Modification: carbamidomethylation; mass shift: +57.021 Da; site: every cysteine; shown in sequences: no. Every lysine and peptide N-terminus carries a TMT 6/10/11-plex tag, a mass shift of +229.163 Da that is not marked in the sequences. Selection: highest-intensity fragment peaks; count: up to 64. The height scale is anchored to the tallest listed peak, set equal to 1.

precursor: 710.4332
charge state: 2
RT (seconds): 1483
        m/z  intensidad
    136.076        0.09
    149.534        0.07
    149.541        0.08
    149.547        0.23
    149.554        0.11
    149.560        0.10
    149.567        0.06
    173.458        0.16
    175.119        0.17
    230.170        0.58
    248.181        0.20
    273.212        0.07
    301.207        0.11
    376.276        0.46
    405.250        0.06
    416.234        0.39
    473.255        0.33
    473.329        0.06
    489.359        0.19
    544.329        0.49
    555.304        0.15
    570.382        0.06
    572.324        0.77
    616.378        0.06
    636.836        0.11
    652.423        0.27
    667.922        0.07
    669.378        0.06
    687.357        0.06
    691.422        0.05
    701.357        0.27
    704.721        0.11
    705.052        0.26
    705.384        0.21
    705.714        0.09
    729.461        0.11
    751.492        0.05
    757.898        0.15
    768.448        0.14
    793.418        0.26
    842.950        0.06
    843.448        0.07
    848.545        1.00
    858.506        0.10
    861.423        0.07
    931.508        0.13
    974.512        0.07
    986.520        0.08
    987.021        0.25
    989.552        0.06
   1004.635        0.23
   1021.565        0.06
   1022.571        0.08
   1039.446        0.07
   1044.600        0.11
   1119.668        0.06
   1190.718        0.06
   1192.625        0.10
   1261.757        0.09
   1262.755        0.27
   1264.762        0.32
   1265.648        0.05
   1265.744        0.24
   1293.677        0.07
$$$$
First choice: ADGVPVYLK, high
Calculated monoisotopic mass: 1418.8539 Da | Share of listed intensity explained: 50% | Bonds covered: 8 of 8 | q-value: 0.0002 | Organism: Homo sapiens | Precursor neutral mass: 1418.852 Da | Order not shown by the fragments: none
Assignments: 848.545 is y(5), 572.324 is b(4), 230.170 is cleaved tag, 544.329 is a(4), 376.276 is y(1), 416.234 is b(2), 473.255 is b(3), 652.423 is y(3), 1004.635 is y(7), 489.359 is y(2), 768.448 is b(6), 931.508 is b(7), 301.207 is b(1), 1044.600 is b(8), 136.076 is Y immonium, 273.212 is a(1), 1119.668 is y(8), 669.378 is b(5), 751.492 is y(4)

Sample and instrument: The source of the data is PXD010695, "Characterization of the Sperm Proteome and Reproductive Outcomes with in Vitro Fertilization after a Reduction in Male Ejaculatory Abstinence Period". The sample comes from Homo sapiens. Sample conditions: material: sperm from semen; clinical group: normal. Digestion protease: trypsin. Acquisition: HCD on Orbitrap Fusion.